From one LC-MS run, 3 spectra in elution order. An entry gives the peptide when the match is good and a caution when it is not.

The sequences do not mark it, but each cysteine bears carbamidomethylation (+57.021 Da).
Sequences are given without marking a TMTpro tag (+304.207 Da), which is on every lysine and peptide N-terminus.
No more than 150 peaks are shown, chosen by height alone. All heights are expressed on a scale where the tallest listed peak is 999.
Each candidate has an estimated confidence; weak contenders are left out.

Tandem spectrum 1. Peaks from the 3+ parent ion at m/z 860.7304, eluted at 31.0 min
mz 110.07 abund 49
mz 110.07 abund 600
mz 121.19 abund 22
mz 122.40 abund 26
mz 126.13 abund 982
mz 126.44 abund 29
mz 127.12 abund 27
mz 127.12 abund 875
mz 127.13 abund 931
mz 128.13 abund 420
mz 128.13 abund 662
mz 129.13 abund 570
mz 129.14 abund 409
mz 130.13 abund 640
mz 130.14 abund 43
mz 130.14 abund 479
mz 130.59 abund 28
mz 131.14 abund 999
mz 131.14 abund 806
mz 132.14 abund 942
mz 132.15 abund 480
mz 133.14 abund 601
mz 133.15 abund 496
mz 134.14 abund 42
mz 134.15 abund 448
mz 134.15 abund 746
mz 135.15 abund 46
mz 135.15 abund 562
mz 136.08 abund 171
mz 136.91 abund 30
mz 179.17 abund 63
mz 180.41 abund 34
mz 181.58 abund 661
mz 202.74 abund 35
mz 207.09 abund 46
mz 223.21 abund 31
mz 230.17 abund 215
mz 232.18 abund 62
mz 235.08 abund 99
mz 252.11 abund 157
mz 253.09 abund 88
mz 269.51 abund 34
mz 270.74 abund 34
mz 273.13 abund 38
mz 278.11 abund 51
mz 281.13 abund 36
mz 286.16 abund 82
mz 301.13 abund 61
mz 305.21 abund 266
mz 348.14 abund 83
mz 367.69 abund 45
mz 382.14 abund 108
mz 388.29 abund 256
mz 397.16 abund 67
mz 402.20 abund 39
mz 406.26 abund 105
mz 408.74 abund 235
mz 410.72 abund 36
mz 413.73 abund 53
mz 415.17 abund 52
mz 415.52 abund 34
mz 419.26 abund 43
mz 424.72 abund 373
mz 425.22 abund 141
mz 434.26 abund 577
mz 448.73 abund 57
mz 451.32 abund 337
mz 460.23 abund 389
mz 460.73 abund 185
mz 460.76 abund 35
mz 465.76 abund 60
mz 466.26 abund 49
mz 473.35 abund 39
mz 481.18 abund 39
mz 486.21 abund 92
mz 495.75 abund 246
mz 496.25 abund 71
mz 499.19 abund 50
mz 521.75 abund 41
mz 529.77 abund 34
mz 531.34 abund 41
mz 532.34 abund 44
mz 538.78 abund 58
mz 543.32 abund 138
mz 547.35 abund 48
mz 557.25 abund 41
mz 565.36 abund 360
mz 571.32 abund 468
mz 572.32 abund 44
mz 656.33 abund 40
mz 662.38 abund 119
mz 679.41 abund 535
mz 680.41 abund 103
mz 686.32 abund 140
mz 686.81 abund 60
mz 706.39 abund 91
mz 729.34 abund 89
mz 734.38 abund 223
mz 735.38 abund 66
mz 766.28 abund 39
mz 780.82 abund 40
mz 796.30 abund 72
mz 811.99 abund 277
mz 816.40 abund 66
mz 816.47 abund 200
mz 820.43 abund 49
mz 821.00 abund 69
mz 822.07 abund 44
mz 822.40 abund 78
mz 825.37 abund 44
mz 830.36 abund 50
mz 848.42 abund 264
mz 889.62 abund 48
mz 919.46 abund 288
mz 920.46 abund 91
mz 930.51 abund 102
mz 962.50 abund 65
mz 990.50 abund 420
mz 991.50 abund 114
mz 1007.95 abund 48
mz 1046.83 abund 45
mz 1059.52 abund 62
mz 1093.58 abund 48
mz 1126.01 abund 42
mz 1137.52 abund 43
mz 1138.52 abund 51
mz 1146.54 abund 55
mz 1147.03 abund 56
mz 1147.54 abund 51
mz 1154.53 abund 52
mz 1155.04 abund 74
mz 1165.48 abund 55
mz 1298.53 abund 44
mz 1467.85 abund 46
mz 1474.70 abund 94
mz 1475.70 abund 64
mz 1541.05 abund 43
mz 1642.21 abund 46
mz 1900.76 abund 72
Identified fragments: 451.32 -> y1, 565.36 -> y2, 679.41 -> y3, 816.47 -> y4, 408.74 -> y4++, 930.51 -> y5, 465.76 -> y5++, 1093.58 -> y6, 434.26 -> b1, 571.32 -> b2, 286.16 -> b2++, 734.38 -> b3, 367.69 -> b3++, 848.42 -> b4, 424.72 -> b4++, 919.46 -> b5, 460.23 -> b5++, 990.50 -> b6, 495.75 -> b6++, 547.35 -> y2-H2O, 662.38 -> y3-NH3, 538.78 -> y6-NH3++, 1059.52 -> b7-H2O, 406.26 -> a1, 543.32 -> a2, 706.39 -> a3, 820.43 -> a4, 962.50 -> a6, 252.11 -> NH internal, 273.13 -> HY-CO internal, 278.11 -> YN internal, 301.13 -> HY internal, 415.17 -> HYN internal, 486.21 -> HYNA internal, 110.07 -> immonium H, 136.08 -> immonium Y, 305.21 -> cleaved tag, 126.13 -> reporter, 127.12 -> reporter, 127.12 -> reporter, 127.13 -> reporter, 128.13 -> reporter, 128.13 -> reporter, 129.13 -> reporter, 129.14 -> reporter, 130.13 -> reporter, 130.14 -> reporter, 130.14 -> reporter, 131.14 -> reporter, 131.14 -> reporter, 132.14 -> reporter, 132.15 -> reporter, 133.14 -> reporter, 133.15 -> reporter, 134.14 -> reporter, 134.15 -> reporter, 134.15 -> reporter, 135.15 -> reporter, 135.15 -> reporter, 425.22 -> b4++ isotope, 460.73 -> b5++ isotope, 466.26 -> y5++ isotope, 496.25 -> b6++ isotope, 572.32 -> b2 isotope, 680.41 -> y3 isotope, 735.38 -> b3 isotope, 920.46 -> b5 isotope, 991.50 -> b6 isotope
Likeliest peptide: EHYNAASS(+79.97)NEYNHNNK - moderate; else EHYNAAS(+79.97)SNEYNHNNK - very weak
The fragments leave the site open.
Protein match: Uncharacterized protein (PF3D7_0323800, O97306)
Protein positions: 307-322

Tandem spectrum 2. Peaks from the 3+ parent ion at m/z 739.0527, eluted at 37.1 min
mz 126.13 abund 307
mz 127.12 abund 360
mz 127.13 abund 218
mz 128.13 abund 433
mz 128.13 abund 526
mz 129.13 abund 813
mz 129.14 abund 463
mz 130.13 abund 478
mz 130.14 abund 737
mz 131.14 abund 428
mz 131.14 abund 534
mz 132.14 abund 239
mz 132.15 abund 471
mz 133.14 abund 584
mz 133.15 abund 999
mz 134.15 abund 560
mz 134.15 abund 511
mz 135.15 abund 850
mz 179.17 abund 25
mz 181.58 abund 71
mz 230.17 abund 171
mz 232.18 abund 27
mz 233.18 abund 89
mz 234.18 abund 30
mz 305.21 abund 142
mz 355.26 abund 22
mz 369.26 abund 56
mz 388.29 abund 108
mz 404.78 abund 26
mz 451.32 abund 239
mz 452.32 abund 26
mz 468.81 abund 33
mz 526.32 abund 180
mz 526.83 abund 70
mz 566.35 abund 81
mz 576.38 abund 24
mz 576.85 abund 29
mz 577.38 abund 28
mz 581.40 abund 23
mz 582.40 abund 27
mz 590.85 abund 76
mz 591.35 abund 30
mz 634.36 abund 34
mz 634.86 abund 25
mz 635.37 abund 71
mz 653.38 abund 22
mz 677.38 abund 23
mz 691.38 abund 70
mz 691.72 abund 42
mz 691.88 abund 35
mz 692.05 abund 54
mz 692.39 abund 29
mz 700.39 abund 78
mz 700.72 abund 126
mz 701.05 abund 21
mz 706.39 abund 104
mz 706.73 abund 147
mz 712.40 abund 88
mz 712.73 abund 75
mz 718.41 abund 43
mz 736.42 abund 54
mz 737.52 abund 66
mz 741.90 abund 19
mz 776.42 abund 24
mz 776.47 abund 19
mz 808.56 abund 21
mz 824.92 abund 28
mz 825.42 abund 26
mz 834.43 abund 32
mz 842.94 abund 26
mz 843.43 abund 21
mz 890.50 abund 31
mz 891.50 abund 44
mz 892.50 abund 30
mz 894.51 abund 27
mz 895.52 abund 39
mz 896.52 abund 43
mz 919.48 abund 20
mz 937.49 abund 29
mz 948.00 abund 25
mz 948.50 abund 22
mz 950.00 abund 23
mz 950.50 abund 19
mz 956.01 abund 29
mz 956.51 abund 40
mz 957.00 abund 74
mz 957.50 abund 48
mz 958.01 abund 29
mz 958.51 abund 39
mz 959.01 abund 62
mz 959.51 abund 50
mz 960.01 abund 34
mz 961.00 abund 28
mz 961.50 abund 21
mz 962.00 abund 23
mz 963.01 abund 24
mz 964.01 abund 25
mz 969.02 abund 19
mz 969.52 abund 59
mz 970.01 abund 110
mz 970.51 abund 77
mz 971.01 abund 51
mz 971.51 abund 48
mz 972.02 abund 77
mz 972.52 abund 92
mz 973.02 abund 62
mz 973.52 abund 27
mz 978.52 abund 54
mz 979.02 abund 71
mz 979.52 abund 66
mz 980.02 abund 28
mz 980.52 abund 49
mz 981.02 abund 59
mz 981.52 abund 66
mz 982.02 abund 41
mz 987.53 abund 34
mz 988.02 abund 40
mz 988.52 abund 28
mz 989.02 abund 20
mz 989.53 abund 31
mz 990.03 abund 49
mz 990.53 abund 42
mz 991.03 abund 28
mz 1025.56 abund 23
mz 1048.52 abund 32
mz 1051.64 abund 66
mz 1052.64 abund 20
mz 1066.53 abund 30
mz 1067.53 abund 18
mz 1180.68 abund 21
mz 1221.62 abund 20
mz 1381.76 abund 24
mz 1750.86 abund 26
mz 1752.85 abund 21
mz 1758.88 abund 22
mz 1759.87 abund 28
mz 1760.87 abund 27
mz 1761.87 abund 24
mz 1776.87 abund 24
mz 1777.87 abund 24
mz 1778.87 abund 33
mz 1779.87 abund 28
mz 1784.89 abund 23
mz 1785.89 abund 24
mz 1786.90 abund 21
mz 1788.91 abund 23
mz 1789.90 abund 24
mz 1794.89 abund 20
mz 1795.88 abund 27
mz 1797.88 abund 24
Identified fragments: 451.32 -> y1, 566.35 -> y2, 369.26 -> b1++, 808.56 -> b2, 404.78 -> b2++, 468.81 -> b3++, 1051.64 -> b4, 526.32 -> b4++, 1180.68 -> b5, 590.85 -> b5++, 634.36 -> b6++, 1381.76 -> b7, 691.38 -> b7++, 741.90 -> b8++, 635.37 -> y3-H3PO4, 736.42 -> y4-H3PO4, 937.49 -> y6-H3PO4, 1066.53 -> y7-H3PO4, 776.42 -> b9-H3PO4++, 706.39 -> precursor-H3PO4+++, 305.21 -> cleaved tag, 126.13 -> reporter, 127.12 -> reporter, 127.13 -> reporter, 128.13 -> reporter, 128.13 -> reporter, 129.13 -> reporter, 129.14 -> reporter, 130.13 -> reporter, 130.14 -> reporter, 131.14 -> reporter, 131.14 -> reporter, 132.14 -> reporter, 132.15 -> reporter, 133.14 -> reporter, 133.15 -> reporter, 134.15 -> reporter, 134.15 -> reporter, 135.15 -> reporter, 452.32 -> y1 isotope, 526.83 -> b4++ isotope, 591.35 -> b5++ isotope, 634.86 -> b6++ isotope, 691.88 -> b7++ isotope, 692.39 -> b7++ 2nd isotope, 706.73 -> precursor-H3PO4+++ isotope, 1052.64 -> b4 isotope, 1067.53 -> y7-H3PO4 isotope
Likeliest peptide: KAQDESNTS(+79.97)DK - strong; else KAQDESNT(+79.97)SDK - very weak
The fragments leave the site open.
Theoretical neutral mass: 2214.1351 Da
Precursor error: +0.5 ppm
Matched intensity: 73%
Protein match: CCAAT-box DNA binding protein subunit B (PF3D7_0618000, C6KT20)
Protein positions: 39-49
Order taken from the database: none

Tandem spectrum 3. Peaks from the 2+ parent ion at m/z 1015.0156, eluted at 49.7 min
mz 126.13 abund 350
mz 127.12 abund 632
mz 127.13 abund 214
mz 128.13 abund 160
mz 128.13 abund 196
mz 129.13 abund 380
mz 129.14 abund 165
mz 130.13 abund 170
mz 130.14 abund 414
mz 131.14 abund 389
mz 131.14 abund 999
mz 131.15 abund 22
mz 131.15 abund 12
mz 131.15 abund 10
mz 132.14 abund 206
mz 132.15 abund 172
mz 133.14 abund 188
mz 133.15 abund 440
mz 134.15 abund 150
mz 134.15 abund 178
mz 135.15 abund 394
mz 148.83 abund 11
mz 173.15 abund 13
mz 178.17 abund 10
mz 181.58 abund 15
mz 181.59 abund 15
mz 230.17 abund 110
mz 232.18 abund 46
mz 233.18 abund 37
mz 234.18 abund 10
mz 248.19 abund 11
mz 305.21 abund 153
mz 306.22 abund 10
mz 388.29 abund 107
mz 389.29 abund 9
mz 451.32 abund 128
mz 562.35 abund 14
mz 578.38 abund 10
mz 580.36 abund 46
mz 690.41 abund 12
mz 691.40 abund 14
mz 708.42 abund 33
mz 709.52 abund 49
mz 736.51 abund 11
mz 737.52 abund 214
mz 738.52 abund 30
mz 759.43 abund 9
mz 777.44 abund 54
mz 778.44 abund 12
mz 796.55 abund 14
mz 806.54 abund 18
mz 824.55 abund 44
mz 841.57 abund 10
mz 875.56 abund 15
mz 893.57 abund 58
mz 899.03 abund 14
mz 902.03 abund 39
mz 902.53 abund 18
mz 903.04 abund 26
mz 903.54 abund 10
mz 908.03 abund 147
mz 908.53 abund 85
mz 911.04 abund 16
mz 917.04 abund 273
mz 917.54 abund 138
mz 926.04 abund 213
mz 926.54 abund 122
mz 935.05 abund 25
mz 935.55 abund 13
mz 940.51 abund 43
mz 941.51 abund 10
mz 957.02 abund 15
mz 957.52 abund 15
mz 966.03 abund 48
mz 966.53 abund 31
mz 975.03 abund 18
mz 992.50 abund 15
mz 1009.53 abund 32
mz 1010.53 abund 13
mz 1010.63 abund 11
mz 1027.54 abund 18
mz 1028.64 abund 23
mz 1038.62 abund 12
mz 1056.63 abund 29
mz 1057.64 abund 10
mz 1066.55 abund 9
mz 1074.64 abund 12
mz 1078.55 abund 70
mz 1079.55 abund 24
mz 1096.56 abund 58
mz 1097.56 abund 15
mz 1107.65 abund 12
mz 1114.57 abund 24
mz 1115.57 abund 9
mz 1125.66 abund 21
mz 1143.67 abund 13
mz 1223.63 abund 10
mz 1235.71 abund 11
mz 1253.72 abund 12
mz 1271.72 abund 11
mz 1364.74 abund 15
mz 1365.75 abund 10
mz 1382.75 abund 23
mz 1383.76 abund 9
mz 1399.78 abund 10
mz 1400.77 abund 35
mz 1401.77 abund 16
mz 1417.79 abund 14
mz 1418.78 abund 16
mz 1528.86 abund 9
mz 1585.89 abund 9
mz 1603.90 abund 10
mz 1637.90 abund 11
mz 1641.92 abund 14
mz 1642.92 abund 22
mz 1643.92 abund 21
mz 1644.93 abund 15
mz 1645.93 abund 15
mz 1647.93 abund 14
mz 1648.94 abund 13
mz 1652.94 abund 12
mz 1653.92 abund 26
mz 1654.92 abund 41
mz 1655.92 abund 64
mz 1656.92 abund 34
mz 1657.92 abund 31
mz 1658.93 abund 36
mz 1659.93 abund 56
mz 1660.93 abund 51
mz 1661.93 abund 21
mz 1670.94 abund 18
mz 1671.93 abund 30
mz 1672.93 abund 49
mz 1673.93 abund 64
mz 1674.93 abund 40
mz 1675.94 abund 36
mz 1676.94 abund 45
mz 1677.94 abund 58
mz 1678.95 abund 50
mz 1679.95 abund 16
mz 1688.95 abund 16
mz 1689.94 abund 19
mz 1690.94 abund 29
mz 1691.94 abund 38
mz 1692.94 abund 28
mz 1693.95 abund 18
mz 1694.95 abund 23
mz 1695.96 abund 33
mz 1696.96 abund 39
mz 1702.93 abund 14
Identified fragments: 451.32 -> y1, 580.36 -> y2, 708.42 -> y3, 737.52 -> b1, 824.55 -> b2, 562.35 -> y2-H2O, 690.41 -> y3-H2O, 691.40 -> y3-NH3, 777.44 -> y4-H3PO4, 940.51 -> y5-H3PO4, 806.54 -> b2-H2O, 893.57 -> b3-H3PO4, 1056.63 -> b4-H3PO4, 1223.63 -> b5-H3PO4, 709.52 -> a1, 796.55 -> a2, 966.03 -> precursor-H3PO4++, 305.21 -> cleaved tag, 126.13 -> reporter, 127.12 -> reporter, 127.13 -> reporter, 128.13 -> reporter, 128.13 -> reporter, 129.13 -> reporter, 129.14 -> reporter, 130.13 -> reporter, 130.14 -> reporter, 131.14 -> reporter, 131.14 -> reporter, 131.15 -> reporter, 131.15 -> reporter, 132.14 -> reporter, 132.15 -> reporter, 133.14 -> reporter, 133.15 -> reporter, 134.15 -> reporter, 134.15 -> reporter, 135.15 -> reporter, 306.22 -> cleaved tag isotope, 738.52 -> b1 isotope, 778.44 -> y4-H3PO4 isotope, 941.51 -> y5-H3PO4 isotope, 966.53 -> precursor-H3PO4++ isotope, 1057.64 -> b4-H3PO4 isotope
Likeliest peptide: KSS(+79.97)YS(+79.97)QEK - weak; else KS(+79.97)SYS(+79.97)QEK - weak
The fragments leave the site open.
Protein match: Uncharacterized protein (PF3D7_0813000, A0A5K1K7Z9)
Protein positions: 108-115

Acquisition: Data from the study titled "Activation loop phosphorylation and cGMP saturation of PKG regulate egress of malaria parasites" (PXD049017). Organism of origin: Plasmodium falciparum 3D7. Recorded for this sample: strain: 3D7; material: schizonts; treatment: compound 2 for 2 h then washout for 15 min; extract: phosphopeptides (SMOAC TiO2 and Fe-NTA), high pH reversed-phase fraction; tmt mix: PKG-GFP control, pkg T695A and pkg T695E lines (rapamycin treated), 3 biological x 2 technical replicates; fraction: 4. The sample was digested using trypsin. Acquired on Orbitrap Eclipse with HCD.